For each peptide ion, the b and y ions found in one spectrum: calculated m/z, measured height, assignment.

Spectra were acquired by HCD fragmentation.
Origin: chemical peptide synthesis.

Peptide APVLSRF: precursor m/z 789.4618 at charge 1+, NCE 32
BEGIN PEAKS
[169.097,460] "b2"
[268.166,980] "b3"
[322.187,160] "y2"
[381.250,710] "b4"
[409.219,250] "y3"
[468.282,180] "b5"
[624.383,1000] "b6"
END PEAKS

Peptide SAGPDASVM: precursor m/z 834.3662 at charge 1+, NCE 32
BEGIN PEAKS
[150.058,59] "y1"
[159.076,147] "b2"
[216.098,132] "b3"
[249.127,147] "y2"
[313.151,456] "b4"
[428.178,1000] "b5"
[499.215,500] "b6"
[522.223,132] "y5"
[586.247,382] "b7"
[619.276,427] "y6"
[676.297,353] "y7"
[685.315,118] "b8"
END PEAKS

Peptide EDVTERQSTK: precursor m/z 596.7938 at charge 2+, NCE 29
BEGIN PEAKS
[147.113,270] "y1"
[245.077,410] "b2"
[248.160,120] "y2"
[335.193,60] "y3"
[474.759,1000] "y8++"
[532.273,250] "y9++"
[619.352,220] "y5"
[748.395,200] "y6"
[849.442,410] "y7"
[945.427,120] "b8"
[948.511,220] "y8"
[1046.475,280] "b9"
END PEAKS

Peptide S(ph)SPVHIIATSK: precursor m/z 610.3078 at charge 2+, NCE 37
BEGIN PEAKS
[147.113,790] "y1"
[234.145,1000] "y2"
[335.193,490] "y3"
[385.232,670] "y7++"
[406.230,580] "y4"
[434.766,110] "y8++"
[483.293,400] "y9++"
[519.314,750] "y5"
[526.809,50] "y10++"
[588.218,60] "b5"
[632.398,730] "y6"
[769.457,810] "y7"
[868.525,480] "y8"
[965.578,90] "y9"
END PEAKS

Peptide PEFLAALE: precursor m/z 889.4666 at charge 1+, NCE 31
BEGIN PEAKS
[227.103,580] "b2"
[261.145,20] "y2"
[374.171,1000] "b3"
[487.255,340] "b4"
[558.292,350] "b5"
[629.329,460] "b6"
[742.413,50] "b7"
END PEAKS